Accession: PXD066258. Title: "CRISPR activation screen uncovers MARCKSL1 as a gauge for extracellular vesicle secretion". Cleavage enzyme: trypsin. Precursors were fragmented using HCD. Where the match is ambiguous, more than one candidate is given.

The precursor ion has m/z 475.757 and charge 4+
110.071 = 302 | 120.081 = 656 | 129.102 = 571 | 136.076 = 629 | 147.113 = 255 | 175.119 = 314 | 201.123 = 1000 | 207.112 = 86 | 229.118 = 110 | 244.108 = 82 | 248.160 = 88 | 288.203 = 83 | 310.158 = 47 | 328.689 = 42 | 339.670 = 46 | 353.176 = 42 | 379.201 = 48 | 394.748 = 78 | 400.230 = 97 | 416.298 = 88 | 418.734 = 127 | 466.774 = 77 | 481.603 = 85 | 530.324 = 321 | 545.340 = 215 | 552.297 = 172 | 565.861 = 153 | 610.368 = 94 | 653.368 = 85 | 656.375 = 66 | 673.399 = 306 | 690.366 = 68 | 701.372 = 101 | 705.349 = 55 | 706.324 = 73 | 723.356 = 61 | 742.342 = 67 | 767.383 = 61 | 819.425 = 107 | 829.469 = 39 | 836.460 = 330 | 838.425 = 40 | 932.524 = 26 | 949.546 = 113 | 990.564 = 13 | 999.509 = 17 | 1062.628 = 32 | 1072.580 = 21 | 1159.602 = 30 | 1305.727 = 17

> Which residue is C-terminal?
Arginine (R).

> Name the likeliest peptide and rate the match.
DLQTHGWLLYQEKIR
Posterior probability: 0.99

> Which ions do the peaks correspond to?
{"immonium H": 110.071, "immonium Y": 136.076, "y1": 175.119, "a2": 201.123, "b2": 229.118, "int. GW": 244.108, "y2": 288.203, "y5-NH3²⁺": 328.689, "y3": 416.298, "y6²⁺": 418.734, "y11³⁺": 481.603, "y4": 545.340, "y10²⁺": 653.368, "y5-NH3": 656.375, "y5": 673.399, "y6": 836.460, "y7-NH3": 932.524, "y7": 949.546, "y8": 1062.628, "y10": 1305.727}

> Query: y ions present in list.
y1, y2, y3, y4, y5, y6, y7, y8, y10 and y11.

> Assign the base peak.
The ion a2 accounts for m/z 201.123: the first 2 residues (DL), charge 1+, minus CO.

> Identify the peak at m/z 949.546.
m/z 949.546 = y7; the last 7 residues (LYQEKIR), charge 1+.

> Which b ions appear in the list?
b2.